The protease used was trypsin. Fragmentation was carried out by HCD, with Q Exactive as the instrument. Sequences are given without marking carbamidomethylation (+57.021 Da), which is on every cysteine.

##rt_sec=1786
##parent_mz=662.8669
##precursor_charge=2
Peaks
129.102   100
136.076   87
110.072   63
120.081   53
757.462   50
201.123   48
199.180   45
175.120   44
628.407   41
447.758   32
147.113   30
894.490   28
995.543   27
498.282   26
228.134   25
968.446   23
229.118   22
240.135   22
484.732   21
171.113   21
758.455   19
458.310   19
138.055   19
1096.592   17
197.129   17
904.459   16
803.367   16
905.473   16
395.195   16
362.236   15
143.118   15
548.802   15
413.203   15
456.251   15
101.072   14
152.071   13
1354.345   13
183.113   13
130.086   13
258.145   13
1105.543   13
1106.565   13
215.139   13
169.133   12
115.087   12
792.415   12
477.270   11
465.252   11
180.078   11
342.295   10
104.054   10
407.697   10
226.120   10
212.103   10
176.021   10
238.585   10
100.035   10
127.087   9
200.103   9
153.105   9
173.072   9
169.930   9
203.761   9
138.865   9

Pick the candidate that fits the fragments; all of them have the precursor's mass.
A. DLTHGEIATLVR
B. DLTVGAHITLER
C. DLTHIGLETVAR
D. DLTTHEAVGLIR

The answer is D.

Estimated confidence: 0.99
Peak annotations: [(110.072, "immonium H"), (757.462, "y7"), (201.123, "a2"), (175.120, "y1"), (628.407, "y6"), (447.758, "y8++"), (995.543, "y9"), (498.282, "y9++"), (228.134, "internal AVG"), (229.118, "b2"), (458.310, "y4"), (1096.592, "y10"), (548.802, "y10++"), (413.203, "b4-H2O")]